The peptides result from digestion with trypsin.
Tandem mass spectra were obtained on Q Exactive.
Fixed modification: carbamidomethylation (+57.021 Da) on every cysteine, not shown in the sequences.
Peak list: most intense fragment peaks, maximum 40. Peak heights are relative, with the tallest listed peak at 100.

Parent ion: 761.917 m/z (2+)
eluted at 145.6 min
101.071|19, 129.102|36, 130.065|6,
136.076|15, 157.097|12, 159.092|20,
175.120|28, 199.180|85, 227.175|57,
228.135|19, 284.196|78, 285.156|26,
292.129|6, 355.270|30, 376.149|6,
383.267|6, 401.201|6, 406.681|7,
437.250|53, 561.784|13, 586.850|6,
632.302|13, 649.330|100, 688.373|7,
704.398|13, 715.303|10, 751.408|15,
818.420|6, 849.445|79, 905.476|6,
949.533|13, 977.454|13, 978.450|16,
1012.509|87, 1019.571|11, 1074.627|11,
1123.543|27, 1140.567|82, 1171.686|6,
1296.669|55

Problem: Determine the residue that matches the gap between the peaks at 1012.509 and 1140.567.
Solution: The residue mass of glutamine (Q) is 128.059, which matches the gap of 128.058.

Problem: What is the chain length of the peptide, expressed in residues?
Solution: Its length is 13 residues.

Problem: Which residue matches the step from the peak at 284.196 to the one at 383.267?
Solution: Measured gap 99.071 versus residue mass 99.068: a match to valine (V).

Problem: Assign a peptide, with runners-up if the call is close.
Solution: ILGVQYSIPDYVR
Match confidence: near certain

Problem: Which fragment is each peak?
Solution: y1 at 175.120; y3 at 437.250; y5 at 649.330; y7 at 849.445; y8 at 1012.509; y9 at 1140.567; y11 at 1296.669; b2 at 227.175; b3 at 284.196; b4 at 383.267; y5-NH3 at 632.302; y9-NH3 at 1123.543; y9-H2O++ at 561.784; a2 at 199.180; a4 at 355.270; internal-GV-CO at 129.102; internal-GV at 157.097; internal-VQ at 228.135; internal-GVQ at 285.156; internal-QY at 292.129; internal-PDY at 376.149; immonium Q at 101.071; immonium Y at 136.076

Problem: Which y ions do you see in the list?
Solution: y1, y3, y5, y7, y8, y9 and y11.

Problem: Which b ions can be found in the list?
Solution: b2, b3 and b4.

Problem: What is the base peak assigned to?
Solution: The peak at m/z 649.330 comes from y5, that is, the last 5 residues (PDYVR), charge 1+.

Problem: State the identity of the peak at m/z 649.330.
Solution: m/z 649.330 is identified as y5, representing the last 5 residues (PDYVR), charge 1+.